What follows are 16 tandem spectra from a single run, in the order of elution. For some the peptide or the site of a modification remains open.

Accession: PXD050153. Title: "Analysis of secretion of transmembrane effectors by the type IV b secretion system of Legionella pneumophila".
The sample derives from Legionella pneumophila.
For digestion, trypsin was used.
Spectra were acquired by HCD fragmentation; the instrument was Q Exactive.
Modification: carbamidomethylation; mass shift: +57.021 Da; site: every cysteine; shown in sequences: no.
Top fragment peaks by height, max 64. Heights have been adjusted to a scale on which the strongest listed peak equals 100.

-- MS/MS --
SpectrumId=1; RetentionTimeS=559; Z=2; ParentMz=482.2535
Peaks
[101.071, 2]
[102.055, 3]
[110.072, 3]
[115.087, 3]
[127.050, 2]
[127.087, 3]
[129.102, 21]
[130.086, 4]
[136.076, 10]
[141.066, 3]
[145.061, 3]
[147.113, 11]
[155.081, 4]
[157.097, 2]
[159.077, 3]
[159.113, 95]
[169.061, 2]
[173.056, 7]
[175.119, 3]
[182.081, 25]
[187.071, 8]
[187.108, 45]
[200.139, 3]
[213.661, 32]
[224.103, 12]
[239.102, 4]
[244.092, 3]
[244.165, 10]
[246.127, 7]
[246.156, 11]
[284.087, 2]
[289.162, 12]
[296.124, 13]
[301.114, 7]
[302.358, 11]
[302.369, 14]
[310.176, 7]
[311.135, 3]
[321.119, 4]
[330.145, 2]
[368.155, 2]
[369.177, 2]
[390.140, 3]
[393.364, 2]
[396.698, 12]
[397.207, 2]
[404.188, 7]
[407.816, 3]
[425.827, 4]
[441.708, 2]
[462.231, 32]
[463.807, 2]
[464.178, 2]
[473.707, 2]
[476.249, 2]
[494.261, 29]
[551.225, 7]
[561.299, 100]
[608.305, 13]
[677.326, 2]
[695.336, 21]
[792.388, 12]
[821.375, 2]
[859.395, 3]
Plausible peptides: no confident match

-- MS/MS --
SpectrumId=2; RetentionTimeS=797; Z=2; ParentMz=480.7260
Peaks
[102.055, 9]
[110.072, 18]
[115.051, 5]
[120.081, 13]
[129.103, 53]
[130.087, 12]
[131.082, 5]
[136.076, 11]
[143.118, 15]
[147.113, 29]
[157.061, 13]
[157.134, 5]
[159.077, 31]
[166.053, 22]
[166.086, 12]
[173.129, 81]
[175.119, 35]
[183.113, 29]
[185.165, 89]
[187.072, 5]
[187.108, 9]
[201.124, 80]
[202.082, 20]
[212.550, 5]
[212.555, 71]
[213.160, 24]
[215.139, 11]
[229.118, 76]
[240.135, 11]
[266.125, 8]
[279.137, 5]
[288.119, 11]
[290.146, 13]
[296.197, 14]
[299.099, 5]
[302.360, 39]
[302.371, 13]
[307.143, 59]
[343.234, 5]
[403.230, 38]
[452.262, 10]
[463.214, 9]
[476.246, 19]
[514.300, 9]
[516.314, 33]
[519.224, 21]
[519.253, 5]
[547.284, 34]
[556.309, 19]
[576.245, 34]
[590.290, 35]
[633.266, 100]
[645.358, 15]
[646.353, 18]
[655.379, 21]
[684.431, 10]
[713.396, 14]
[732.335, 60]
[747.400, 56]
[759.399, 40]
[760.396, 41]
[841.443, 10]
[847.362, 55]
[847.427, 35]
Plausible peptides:
  IDVGGPDCK, probability 99%
Calculated mass: 959.4382 Da
Cleavages seen: 7 of 8
Peak labels: 129.103 = y1-H2O, 130.087 = y1-NH3, 147.113 = y1, 201.124 = a2, 229.118 = b2, 307.143 = y2, 519.224 = y4, 576.245 = y5, 633.266 = y6, 732.335 = y7, 847.362 = y8
Probably mixed in: SNNEIIDR [z=2] - 175.119 = y1, 202.082 = b2, 290.146 = y2, 403.230 = y3, 516.314 = y4, 645.358 = y5, 759.399 = y6

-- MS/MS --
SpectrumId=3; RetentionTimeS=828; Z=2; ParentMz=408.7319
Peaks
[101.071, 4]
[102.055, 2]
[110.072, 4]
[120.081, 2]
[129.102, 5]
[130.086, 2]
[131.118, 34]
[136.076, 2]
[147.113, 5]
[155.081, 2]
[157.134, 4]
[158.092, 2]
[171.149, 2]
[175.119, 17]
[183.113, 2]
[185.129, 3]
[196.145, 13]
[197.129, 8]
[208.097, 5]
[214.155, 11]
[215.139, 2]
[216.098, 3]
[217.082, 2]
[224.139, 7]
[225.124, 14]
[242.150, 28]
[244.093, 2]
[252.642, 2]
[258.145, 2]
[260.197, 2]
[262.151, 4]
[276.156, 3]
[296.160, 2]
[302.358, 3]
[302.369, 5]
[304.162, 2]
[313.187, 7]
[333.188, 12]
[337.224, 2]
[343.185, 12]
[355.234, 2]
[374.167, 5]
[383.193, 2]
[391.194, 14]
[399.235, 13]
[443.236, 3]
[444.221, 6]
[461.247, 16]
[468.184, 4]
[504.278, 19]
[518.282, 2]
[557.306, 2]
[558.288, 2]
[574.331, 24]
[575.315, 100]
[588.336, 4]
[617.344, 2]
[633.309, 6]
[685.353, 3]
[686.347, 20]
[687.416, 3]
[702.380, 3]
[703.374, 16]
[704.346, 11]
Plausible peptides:
  LQALSER, probability 98%
Calculated mass: 815.4501 Da
Cleavages seen: 6 of 6
Peak labels: 101.071 = Q immonium, 102.055 = E immonium, 157.134 = AL-CO internal, 158.092 = y1-NH3, 175.119 = y1, 185.129 = AL internal, 214.155 = a2, 217.082 = SE internal, 224.139 = b2-H2O, 225.124 = b2-NH3, 242.150 = b2, 252.642 = y4^2, 296.160 = b3-NH3, 304.162 = y2, 313.187 = b3, 343.185 = y6-H2O^2, 374.167 = y3-NH3, 391.194 = y3, 504.278 = y4, 557.306 = y5-H2O, 558.288 = y5-NH3, 575.315 = y5, 686.347 = y6-NH3, 703.374 = y6

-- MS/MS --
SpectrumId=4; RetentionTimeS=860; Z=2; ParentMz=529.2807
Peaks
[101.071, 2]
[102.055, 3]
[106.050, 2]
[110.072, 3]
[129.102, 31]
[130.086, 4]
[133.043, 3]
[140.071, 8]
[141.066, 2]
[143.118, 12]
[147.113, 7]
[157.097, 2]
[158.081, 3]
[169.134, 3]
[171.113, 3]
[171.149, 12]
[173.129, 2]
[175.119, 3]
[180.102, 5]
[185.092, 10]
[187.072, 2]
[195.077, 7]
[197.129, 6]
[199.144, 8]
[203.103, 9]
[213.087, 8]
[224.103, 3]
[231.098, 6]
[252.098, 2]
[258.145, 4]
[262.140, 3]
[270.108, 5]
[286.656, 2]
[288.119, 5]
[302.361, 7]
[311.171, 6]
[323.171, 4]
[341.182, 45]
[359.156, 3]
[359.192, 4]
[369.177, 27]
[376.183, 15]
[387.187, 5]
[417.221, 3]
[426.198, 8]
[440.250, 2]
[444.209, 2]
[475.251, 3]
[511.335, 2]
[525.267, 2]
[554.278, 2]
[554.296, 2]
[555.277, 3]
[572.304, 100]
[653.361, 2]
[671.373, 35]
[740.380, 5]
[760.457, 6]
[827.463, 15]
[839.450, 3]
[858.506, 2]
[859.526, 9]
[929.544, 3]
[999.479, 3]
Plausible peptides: unidentified
A peptide near this m/z would explain some peaks: QTGVVPVNDK [z=2] - 147.113 = y1, 262.140 = y2, 376.183 = y3, 475.251 = y4, 572.304 = y5, 671.373 = y6, 827.463 = y8

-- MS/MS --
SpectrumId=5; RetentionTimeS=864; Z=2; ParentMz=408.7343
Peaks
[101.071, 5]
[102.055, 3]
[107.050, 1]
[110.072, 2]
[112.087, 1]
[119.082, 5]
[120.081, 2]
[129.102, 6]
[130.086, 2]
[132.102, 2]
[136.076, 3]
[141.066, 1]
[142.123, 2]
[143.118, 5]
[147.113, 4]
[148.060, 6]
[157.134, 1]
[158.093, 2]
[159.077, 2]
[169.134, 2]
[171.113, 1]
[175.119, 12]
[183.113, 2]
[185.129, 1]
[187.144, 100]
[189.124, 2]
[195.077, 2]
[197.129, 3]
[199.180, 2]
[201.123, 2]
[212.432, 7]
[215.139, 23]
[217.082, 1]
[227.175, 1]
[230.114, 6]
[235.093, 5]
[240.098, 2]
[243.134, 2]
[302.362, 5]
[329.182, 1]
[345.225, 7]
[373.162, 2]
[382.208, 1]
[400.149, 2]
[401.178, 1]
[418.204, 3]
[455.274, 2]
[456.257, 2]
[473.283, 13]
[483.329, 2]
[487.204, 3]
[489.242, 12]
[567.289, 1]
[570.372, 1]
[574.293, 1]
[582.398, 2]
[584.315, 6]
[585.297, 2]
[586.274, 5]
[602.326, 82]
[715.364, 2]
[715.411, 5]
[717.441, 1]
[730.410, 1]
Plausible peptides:
  TLEQGLR, probability 95%
Calculated mass: 815.4501 Da
Cleavages seen: 5 of 6
Peak labels: 101.071 = Q immonium, 102.055 = E immonium, 112.087 = R-NH3 immonium, 143.118 = GL-CO internal, 158.093 = y1-NH3, 171.113 = GL internal, 175.119 = y1, 187.144 = a2, 197.129 = b2-H2O, 215.139 = b2, 243.134 = LE internal, 345.225 = y3, 455.274 = y4-H2O, 456.257 = y4-NH3, 473.283 = y4, 584.315 = y5-H2O, 585.297 = y5-NH3, 602.326 = y5, 715.411 = y6

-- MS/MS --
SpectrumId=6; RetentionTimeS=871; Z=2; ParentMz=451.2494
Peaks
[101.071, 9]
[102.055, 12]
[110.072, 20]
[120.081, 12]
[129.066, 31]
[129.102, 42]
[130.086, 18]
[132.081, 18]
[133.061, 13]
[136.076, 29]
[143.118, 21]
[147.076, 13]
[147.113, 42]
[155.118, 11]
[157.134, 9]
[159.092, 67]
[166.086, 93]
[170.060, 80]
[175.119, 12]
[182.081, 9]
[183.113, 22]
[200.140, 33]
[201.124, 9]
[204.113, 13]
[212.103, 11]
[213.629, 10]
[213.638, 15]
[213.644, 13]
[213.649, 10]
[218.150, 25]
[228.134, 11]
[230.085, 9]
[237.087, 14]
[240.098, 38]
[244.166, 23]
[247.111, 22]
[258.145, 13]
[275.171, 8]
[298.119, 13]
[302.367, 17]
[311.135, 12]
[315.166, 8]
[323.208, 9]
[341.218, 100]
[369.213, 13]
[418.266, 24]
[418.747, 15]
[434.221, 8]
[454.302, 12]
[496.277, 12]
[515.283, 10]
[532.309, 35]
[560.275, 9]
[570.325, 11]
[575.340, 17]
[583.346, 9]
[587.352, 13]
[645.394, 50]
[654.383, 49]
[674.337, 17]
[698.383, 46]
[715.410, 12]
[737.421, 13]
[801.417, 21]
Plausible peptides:
  VM(ox)AELPPK with an M+1 precursor, probability 90%
Calculated mass: 899.4786 Da
Cleavages seen: 7 of 7
Peak labels: 102.055 = E immonium, 129.102 = y1-H2O, 130.086 = y1-NH3, 147.113 = y1, 183.113 = b2-CH4SO, 244.166 = y2, 247.111 = b2, 323.208 = y3-H2O, 341.218 = y3, 418.747 = precursor-CH4SO^2, 454.302 = y4, 496.277 = b5-CH4SO, 560.275 = b5, 583.346 = y5, 654.383 = y6, 737.421 = y7-CH4SO, 801.417 = y7

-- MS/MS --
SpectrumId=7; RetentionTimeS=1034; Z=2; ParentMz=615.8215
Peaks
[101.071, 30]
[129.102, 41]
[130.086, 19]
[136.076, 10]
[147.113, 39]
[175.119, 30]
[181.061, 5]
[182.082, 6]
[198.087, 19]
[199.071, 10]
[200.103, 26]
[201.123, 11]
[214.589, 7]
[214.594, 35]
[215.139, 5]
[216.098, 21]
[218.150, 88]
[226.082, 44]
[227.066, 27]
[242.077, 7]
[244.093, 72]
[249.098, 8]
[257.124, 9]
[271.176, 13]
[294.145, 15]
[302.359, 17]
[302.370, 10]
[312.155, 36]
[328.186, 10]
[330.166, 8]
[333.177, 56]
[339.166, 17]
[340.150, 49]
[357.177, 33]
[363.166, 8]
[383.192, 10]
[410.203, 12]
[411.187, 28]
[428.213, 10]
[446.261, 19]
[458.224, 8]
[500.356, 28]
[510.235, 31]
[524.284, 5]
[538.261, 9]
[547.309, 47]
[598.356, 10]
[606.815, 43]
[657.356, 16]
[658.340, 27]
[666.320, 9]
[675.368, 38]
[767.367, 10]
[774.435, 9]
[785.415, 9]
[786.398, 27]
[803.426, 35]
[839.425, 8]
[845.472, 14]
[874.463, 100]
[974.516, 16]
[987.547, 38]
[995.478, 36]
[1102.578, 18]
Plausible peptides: unknown

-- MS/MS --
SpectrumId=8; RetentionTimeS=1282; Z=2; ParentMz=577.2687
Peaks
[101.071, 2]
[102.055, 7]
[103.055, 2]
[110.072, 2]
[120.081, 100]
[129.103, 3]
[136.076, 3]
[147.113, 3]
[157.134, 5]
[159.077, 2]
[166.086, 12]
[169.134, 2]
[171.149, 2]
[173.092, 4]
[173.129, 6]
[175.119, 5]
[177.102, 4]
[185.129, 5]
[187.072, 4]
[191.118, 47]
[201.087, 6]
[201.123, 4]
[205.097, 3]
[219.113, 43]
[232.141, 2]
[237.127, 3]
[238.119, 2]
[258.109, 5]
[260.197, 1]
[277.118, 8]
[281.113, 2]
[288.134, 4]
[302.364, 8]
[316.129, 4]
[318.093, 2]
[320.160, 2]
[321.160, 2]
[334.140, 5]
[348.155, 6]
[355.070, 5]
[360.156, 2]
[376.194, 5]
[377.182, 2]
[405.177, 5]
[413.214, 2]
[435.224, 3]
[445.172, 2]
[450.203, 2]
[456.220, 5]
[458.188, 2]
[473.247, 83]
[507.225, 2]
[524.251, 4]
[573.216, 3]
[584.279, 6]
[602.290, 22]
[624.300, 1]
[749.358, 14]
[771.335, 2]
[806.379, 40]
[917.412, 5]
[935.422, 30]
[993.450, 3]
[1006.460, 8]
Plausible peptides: no reliable match

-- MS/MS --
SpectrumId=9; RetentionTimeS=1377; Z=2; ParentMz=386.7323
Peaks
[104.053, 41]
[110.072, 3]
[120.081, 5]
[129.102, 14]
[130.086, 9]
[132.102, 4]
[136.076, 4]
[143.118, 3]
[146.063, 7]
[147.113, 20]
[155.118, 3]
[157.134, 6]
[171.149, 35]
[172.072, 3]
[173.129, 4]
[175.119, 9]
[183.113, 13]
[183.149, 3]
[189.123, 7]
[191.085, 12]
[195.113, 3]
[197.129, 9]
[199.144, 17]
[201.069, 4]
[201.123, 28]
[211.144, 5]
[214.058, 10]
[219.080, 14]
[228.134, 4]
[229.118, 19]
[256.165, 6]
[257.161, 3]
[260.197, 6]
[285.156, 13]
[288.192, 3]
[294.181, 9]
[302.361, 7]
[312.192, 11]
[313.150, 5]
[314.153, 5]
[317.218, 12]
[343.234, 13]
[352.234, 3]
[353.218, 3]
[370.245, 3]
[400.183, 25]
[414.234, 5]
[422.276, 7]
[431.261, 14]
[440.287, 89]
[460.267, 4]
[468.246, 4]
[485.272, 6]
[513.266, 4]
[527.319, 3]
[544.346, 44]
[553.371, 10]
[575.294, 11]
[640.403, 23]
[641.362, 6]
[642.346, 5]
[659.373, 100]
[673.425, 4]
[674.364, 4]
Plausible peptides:
  IDLNGIK, probability 95%
Calculated mass: 771.4491 Da
Cleavages seen: 6 of 6
Peak labels: 129.102 = y1-H2O, 130.086 = y1-NH3, 147.113 = y1, 201.123 = a2, 229.118 = b2, 260.197 = y2, 285.156 = LNG internal, 317.218 = y3, 400.183 = DLNG internal, 414.234 = y4-NH3, 431.261 = y4, 485.272 = a5, 513.266 = b5, 527.319 = y5-NH3, 544.346 = y5, 641.362 = y6-H2O, 642.346 = y6-NH3, 659.373 = y6

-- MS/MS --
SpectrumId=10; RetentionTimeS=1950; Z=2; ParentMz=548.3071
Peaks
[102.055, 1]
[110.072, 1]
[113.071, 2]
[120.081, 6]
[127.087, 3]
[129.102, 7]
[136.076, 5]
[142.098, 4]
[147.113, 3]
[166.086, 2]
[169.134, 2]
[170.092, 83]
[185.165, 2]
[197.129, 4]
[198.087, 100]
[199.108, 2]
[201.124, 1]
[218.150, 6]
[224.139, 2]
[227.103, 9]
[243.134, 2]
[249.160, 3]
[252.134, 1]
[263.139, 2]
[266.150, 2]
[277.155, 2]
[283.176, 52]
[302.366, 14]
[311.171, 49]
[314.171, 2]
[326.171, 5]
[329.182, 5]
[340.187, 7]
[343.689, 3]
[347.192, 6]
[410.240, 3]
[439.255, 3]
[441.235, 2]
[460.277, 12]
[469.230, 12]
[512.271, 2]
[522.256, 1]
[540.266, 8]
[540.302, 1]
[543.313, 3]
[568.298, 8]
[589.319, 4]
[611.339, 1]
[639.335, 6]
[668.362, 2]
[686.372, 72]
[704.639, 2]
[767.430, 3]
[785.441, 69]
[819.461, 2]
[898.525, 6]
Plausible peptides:
  LYYLPVEAK, probability 70%
  none of these, probability 30%
Peak labels: 102.055 = E immonium, 129.102 = y1-H2O, 136.076 = Y immonium, 147.113 = y1, 201.124 = y2-NH3, 218.150 = y2, 249.160 = a2, 277.155 = b2, 329.182 = y3-H2O, 347.192 = y3, 543.313 = y5, 819.461 = y7

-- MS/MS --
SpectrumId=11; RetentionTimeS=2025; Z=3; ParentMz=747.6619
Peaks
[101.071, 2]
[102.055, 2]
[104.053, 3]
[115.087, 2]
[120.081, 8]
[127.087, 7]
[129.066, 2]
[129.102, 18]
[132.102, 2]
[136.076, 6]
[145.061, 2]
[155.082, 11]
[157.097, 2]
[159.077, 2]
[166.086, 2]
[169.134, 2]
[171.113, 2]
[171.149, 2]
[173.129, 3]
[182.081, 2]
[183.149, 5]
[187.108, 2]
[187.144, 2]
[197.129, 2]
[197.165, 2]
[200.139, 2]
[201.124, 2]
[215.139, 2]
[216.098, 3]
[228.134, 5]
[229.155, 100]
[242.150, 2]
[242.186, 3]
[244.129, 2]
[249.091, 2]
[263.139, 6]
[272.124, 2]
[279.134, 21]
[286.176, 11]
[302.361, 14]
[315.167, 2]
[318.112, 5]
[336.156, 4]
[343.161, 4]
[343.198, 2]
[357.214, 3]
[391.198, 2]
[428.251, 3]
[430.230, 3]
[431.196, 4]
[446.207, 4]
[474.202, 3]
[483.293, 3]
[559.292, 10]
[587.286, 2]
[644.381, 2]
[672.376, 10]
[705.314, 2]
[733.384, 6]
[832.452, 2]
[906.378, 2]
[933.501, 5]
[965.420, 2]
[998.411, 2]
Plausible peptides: none found

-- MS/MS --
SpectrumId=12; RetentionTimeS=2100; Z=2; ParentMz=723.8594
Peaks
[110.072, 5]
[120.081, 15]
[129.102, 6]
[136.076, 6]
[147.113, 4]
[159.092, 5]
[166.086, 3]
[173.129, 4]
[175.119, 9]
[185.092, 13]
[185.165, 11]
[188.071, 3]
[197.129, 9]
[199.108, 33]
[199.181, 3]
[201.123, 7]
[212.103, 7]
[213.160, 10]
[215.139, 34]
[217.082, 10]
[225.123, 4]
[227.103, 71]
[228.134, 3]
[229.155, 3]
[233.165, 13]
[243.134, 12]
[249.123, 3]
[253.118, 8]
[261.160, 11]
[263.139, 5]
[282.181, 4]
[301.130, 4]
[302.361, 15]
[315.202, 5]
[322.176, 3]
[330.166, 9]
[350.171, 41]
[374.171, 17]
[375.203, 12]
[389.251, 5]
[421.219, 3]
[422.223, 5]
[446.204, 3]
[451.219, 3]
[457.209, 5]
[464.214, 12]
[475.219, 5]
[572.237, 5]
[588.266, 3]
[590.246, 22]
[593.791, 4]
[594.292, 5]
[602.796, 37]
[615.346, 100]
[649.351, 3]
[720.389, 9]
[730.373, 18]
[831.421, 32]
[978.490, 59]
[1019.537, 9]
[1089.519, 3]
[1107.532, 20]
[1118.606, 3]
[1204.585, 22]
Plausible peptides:
  ELPEFTDPETLR, probability 99%
Calculated mass: 1445.7038 Da
Cleavages seen: 8 of 11
Peak labels: 120.081 = F immonium, 175.119 = y1, 199.108 = PE-CO internal, 215.139 = a2, 225.123 = b2-H2O, 227.103 = PE internal, 243.134 = b2, 249.123 = FT internal, 322.176 = b3-H2O, 374.171 = PEF internal, 389.251 = y3, 451.219 = b4-H2O, 475.219 = PEFT internal, 590.246 = PEFTD internal, 593.791 = y10-H2O^2, 594.292 = y10-H2O^2 isotope, 602.796 = y10^2, 615.346 = y5, 730.373 = y6, 831.421 = y7, 978.490 = y8, 1089.519 = y9-H2O, 1107.532 = y9, 1204.585 = y10
Probably mixed in: SELVDAIASGSGLTK [z=2] - 147.113 = y1, 217.082 = b2, 330.166 = b3, 649.351 = y7, 720.389 = y8, 1019.537 = y11, 1118.606 = y12

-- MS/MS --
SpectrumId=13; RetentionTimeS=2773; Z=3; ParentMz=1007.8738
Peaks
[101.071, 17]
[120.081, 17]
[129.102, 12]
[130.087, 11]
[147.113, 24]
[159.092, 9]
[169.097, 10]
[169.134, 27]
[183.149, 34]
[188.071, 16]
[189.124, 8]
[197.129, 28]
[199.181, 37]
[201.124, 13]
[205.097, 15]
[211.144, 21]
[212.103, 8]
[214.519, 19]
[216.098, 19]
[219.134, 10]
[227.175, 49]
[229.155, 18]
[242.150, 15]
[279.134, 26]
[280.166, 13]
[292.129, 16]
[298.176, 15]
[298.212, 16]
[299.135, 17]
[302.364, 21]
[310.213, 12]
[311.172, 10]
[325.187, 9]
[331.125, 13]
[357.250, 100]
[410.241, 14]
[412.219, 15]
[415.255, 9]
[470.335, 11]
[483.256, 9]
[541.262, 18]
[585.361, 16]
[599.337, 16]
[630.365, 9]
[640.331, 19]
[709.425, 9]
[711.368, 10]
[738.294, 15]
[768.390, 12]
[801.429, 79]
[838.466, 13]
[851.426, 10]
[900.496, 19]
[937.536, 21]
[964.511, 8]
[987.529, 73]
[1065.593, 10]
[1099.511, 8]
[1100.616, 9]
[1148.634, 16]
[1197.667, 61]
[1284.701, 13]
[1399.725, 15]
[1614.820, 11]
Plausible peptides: no peptide assigned

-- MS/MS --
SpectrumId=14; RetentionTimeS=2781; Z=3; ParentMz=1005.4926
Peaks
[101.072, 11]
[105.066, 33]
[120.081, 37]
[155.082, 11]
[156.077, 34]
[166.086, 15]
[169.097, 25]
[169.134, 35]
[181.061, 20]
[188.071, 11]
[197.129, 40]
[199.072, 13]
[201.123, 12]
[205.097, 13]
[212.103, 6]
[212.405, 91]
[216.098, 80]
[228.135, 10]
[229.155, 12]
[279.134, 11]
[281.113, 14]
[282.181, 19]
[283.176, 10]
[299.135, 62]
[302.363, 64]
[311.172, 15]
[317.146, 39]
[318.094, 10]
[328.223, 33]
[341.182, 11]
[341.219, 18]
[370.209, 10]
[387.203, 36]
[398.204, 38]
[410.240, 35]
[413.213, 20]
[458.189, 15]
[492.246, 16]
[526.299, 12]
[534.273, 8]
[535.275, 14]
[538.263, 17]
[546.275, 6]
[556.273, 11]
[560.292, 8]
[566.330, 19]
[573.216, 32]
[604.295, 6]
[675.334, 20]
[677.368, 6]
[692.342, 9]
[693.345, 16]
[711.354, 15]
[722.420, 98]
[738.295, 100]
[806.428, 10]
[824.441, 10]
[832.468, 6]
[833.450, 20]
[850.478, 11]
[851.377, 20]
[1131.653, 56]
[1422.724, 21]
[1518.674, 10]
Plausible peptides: none found

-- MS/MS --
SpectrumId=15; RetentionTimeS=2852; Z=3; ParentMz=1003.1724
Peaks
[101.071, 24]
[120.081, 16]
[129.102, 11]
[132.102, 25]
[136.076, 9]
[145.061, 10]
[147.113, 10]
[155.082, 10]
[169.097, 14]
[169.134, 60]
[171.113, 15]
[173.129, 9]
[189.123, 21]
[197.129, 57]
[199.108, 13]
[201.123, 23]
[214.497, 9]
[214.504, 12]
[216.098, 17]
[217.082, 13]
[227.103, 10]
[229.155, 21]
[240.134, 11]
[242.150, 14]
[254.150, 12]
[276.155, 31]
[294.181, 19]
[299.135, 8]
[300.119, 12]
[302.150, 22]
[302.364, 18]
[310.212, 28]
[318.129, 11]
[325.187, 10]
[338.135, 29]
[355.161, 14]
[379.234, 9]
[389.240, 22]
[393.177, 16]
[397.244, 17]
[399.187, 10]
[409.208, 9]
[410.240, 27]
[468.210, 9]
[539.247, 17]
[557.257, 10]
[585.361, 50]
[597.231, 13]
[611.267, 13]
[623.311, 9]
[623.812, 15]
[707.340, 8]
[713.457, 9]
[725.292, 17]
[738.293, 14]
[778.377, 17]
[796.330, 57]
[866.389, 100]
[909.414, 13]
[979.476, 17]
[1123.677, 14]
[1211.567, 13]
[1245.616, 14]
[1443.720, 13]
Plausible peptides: no peptide assigned

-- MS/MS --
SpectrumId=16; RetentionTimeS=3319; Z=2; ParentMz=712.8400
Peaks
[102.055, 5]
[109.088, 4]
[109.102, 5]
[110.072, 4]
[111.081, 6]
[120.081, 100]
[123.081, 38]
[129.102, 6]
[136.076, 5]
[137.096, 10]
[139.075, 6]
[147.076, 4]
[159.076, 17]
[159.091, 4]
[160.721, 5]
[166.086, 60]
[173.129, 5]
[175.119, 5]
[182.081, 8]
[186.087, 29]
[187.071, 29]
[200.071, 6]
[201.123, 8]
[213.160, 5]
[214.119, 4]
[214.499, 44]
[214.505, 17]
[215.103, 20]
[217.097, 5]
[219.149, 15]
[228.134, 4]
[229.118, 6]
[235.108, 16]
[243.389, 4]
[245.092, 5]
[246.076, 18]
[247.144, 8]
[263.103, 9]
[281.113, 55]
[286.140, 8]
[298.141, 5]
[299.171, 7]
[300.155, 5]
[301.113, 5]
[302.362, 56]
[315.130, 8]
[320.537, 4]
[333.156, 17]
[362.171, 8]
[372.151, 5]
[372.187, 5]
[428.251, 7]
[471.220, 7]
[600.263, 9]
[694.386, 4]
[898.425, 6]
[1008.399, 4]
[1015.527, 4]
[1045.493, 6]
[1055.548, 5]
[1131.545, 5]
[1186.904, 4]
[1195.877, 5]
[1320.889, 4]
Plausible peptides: no peptide assigned